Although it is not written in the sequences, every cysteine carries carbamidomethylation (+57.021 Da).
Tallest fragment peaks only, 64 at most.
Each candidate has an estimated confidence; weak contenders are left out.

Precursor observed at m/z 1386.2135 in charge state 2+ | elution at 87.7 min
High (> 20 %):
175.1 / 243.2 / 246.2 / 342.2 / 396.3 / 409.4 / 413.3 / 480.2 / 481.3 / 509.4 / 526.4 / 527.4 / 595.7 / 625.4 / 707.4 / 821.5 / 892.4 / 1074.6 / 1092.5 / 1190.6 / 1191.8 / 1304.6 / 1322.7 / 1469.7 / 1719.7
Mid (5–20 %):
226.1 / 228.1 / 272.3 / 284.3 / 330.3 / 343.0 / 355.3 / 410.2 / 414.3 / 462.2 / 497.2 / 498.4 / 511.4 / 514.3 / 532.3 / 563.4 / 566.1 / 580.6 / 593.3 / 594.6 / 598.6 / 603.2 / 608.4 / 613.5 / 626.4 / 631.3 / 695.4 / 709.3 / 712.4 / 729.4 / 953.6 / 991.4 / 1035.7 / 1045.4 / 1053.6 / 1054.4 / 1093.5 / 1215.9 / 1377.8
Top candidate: NQVALVSQNVHLFNDTVANNIAYAR (confidence 0.99)
Modified residues: none; Share of listed intensity explained: 66%; Backbone bonds with an ion: 18 of 24; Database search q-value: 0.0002; Neutral mass: 2770.412 Da
Matched peaks: 175.1 y1+, 226.1 b2-NH3+, 228.1 y2-H2O+, 243.2 b2+, 246.2 y2+, 342.2 b3+, 396.3 b4-NH3+, 409.4 y3+, 413.3 b4+, 414.3 b4+ 13C, 462.2 y4-H2O+, 480.2 y4+, 498.4 a5+, 509.4 b5-NH3+, 526.4 b5+, 527.4 b5+ 13C, 593.3 y5+, 608.4 b6-NH3+, 625.4 b6+, 626.4 b6+ 13C, 695.4 b7-NH3+, 707.4 y6+, 712.4 b7+, 821.5 y7+, 892.4 y8+, 991.4 y9+, 1035.7 b10-H2O+, 1053.6 b10+, 1092.5 y10+, 1093.5 y10+ 13C, 1190.6 b11+, 1215.9 y22++, 1304.6 y12-NH3+

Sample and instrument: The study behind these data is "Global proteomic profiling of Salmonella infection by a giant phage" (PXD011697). Sample conditions: organism: Salmonella enterica serovar Typhimurium; material: cells; medium: M9CA medium with glucose. Digestion was done with trypsin. Measurements were performed with Orbitrap Fusion Lumos as the instrument. Fragments were measured at unit resolution, so match them within 0.5 m/z.